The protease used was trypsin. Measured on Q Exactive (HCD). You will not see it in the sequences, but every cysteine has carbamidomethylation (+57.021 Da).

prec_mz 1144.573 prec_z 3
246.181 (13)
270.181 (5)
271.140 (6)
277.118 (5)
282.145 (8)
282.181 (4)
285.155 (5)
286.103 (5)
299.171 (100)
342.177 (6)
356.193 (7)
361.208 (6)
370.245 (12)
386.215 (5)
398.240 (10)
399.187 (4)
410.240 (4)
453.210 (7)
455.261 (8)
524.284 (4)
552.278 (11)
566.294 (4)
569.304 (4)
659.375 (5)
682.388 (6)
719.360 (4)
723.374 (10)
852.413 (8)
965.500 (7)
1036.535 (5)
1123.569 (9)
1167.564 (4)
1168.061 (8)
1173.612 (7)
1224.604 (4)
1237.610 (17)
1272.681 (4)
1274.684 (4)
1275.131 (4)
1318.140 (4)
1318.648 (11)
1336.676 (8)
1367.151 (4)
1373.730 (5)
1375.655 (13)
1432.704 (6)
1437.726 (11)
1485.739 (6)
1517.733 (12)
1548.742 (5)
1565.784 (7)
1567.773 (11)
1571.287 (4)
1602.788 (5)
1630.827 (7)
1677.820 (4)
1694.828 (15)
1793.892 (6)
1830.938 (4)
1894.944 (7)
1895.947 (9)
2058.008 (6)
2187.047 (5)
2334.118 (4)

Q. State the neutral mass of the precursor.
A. Taking the proton mass 1.00728 off the m/z and then multiplying by 3 gives 3430.697 Da.

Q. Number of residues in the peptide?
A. 31 residues.

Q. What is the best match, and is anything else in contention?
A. VQAVGNIDSTLFEYTVEQTVNSALESM(ox)KDVK
Probability correct: 99%

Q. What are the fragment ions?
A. 246.18 [y2]; 271.14 [int VGN]; 277.12 [int FE]; 282.15 [b3-NH3]; 285.16 [int GNI]; 299.17 [b3]; 342.18 [int AVGN]; 356.19 [int QAVG]; 361.21 [y3]; 370.25 [a4]; 398.24 [b4]; 455.26 [b5]; 552.28 [b6-NH3]; 569.30 [b6]; 659.38 [y6-CH4SO]; 682.39 [b7]; 719.36 [y13++]; 723.37 [y6]; 852.41 [y7]; 965.50 [y8]; 1036.54 [y9]; 1123.57 [y10]; 1167.56 [y20++]; 1168.06 [y20++ isotope]; 1173.61 [y11-CH4SO]; 1237.61 [y11]; 1272.68 [y12-CH4SO]; 1318.14 [y23++]; 1318.65 [y23++ isotope]; 1336.68 [y12]; 1367.15 [y24-NH3++]; 1373.73 [y13-CH4SO]; 1375.66 [y24++]; 1437.73 [y13]; 1485.74 [y27-CH4SO++]; 1517.73 [y27++]; 1565.78 [y14]; 1602.79 [y29++]; 1630.83 [y15-CH4SO]; 1694.83 [y15]; 1793.89 [y16]; 1830.94 [y17-CH4SO]; 1894.94 [y17]; 1895.95 [y17 isotope]; 2058.01 [y18]; 2187.05 [y19]; 2334.12 [y20]

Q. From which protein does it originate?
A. Neutral ceramidase (COPRO5265_1503, B5Y681, Coprothermobacter proteolyticus), residues 109 to 139.

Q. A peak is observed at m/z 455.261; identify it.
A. That peak, m/z 455.261, is b5: the first 5 residues (VQAVG), charge 1+.